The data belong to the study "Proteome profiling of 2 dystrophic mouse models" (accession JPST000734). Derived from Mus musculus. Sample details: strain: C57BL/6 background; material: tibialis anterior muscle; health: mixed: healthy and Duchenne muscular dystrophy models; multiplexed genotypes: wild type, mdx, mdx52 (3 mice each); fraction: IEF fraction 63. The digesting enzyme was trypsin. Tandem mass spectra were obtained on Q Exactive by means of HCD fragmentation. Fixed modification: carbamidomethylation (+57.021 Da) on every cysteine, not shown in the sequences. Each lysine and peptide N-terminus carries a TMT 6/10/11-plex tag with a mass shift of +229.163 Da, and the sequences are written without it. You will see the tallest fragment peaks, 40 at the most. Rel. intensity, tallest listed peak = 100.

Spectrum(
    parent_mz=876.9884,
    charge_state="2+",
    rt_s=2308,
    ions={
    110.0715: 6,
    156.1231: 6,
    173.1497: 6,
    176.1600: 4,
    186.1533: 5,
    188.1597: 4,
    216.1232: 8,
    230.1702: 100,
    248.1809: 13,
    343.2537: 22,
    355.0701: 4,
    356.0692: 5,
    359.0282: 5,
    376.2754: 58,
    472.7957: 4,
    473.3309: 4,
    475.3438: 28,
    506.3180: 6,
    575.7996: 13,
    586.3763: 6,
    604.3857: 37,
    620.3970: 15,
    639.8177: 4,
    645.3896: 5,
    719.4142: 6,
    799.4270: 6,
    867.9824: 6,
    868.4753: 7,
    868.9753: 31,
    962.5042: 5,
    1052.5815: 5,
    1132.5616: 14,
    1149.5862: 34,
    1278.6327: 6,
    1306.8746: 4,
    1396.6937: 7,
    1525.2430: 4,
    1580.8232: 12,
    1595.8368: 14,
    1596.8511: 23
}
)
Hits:
  LYREGWDEVK	confident, 99%
PTMs: only the fixed ones; Formula: C75[13C]8H127N17[15N]2O22; Calculated mass: 1751.9612 Da; Bonds covered: 7 of 9; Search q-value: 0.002; Protein: Nebulin (Neb, A0A571BF58); Residues: 4696-4705; Measured neutral mass: 1751.962 Da; Order taken from the database: R3-E4, G5-W6
Ions assigned:
376.2754,y1
475.3438,y2
604.3857,y3
719.4142,y4
962.5042,y6
343.2537,b1
506.3180,b2
1149.5862,b7
1278.6327,b8
639.8177,b8^2+
586.3763,y3-H2O
645.3896,b3-NH3
1132.5616,b7-NH3
867.9824,precursor-H2O^2+
868.4753,precursor-NH3^2+
230.1702,tag ion